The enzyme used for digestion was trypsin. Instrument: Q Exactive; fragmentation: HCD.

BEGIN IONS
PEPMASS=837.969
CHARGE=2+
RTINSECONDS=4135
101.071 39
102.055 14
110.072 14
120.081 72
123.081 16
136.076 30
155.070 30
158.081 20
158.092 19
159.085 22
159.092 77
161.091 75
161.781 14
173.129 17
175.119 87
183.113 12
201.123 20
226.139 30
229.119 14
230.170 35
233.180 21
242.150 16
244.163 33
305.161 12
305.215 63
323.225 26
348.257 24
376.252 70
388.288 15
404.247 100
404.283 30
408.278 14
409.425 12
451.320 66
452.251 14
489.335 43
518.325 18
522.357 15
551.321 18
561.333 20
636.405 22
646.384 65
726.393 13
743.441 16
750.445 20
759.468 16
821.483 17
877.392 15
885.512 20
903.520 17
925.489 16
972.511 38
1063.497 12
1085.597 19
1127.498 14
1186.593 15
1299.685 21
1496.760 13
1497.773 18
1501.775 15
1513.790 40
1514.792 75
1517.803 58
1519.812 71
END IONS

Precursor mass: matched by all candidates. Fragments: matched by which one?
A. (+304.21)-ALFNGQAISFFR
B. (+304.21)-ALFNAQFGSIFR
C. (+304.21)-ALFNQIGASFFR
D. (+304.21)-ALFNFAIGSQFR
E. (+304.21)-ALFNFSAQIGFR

The peptide is (+304.21)-ALFNAQFGSIFR (B). The number of matched b and y ions is 8 for A, 10 for B, 8 for C, 8 for D and 8 for E.

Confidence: near certain
Explained peaks: 175.119 [y1], 726.393 [y6], 925.489 [y8], 1186.593 [y10], 1299.685 [y11], 376.252 [b1], 489.335 [b2], 636.405 [b3], 750.445 [b4], 821.483 [b5], 158.092 [y1-NH3], 305.161 [y2-NH3], 348.257 [a1], 101.071 [immonium Q], 120.081 [immonium F], 305.215 [intact tag]